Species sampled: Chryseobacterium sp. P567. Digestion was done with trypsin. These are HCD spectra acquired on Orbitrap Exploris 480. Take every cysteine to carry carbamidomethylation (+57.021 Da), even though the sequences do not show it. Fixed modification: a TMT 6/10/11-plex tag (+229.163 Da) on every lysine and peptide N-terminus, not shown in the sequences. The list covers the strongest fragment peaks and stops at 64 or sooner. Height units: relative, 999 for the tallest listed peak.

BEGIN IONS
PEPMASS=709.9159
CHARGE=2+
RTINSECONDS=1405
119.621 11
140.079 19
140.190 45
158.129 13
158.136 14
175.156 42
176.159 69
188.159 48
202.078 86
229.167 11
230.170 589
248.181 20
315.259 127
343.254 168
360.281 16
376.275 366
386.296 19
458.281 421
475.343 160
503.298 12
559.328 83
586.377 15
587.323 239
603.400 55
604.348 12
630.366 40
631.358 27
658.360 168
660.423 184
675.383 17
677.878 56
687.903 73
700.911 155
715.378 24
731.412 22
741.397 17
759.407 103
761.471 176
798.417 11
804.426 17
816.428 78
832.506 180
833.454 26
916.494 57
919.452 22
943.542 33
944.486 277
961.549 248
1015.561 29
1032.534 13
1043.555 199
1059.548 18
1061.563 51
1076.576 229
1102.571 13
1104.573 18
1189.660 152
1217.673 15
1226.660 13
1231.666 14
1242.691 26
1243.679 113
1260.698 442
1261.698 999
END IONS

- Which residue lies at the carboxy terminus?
  Residue: lysine (K).

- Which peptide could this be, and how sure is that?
  LDEATGQVK - 99%

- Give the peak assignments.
  230.17 intact tag | 458.28 b(2) | 376.28 y(1) | 944.49 b(7) | 961.55 y(7) | 587.32 b(3) | 1076.58 y(8) | 1043.56 b(8) | 660.42 y(4) | 832.51 y(6) | 761.47 y(5) | 658.36 b(4) | 343.25 b(1) | 475.34 y(2) | 700.91 p-H2O 2+ | 315.26 a(1) | 759.41 b(5) | 559.33 a(3) | 816.43 b(6) | 916.49 a(7) | 603.40 y(3) | 630.37 a(4) | 943.54 y(7)-H2O | 1015.56 a(8) | 731.41 a(5) | 1059.55 y(8)-NH3 | 741.40 b(5)-H2O | 586.38 y(3)-NH3 | 798.42 b(6)-H2O

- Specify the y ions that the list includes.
  y1, y2, y3, y4, y5, y6, y7 and y8.

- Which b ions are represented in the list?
  b1, b2, b3, b4, b5, b6, b7 and b8.

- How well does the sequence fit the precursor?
  The theoretical m/z is 709.9164, which gives an error of -0.7 ppm.

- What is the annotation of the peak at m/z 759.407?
  The peak at m/z 759.407 comes from b(5), that is, the first 5 residues (LDEAT), charge 1+.